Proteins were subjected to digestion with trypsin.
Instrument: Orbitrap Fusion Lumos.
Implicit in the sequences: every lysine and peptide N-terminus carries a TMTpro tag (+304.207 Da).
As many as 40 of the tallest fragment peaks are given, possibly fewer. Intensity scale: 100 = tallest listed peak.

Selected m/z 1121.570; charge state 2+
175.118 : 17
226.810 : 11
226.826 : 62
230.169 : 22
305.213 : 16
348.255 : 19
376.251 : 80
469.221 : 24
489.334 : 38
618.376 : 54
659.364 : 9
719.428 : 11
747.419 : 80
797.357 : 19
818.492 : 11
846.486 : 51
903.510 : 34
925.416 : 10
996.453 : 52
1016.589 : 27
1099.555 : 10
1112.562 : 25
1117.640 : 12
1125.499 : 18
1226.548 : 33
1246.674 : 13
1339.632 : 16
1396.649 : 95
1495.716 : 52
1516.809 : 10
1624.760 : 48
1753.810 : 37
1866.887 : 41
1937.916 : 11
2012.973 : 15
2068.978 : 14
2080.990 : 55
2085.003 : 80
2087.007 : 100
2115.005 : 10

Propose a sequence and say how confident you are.
ALEEVGLTEAQAQEMYR
Est. probability: 99%

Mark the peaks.
y(1)+ (175.12), whole tag (305.21), a(1)+ (348.26), b(1)+ (376.25), y(3)+ (469.22), b(2)+ (489.33), b(3)+ (618.38), a(4)+ (719.43), b(4)+ (747.42), y(6)+ (797.36), a(5)+ (818.49), b(5)+ (846.49), b(6)+ (903.51), y(7)+ (925.42), y(8)+ (996.45), b(7)+ (1016.59), p-H2O++ (1112.56), b(8)+ (1117.64), y(9)+ (1125.50), y(10)+ (1226.55), b(9)+ (1246.67), y(11)+ (1339.63), y(12)+ (1396.65), y(13)+ (1495.72), b(12)+ (1516.81), y(14)+ (1624.76), y(15)+ (1753.81), y(16)+ (1866.89)

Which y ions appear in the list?
y1, y3, y6, y7, y8, y9, y10, y11, y12, y13, y14, y15 and y16.

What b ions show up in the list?
b1, b2, b3, b4, b5, b6, b7, b8, b9 and b12.

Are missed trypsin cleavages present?
The peptide contains none.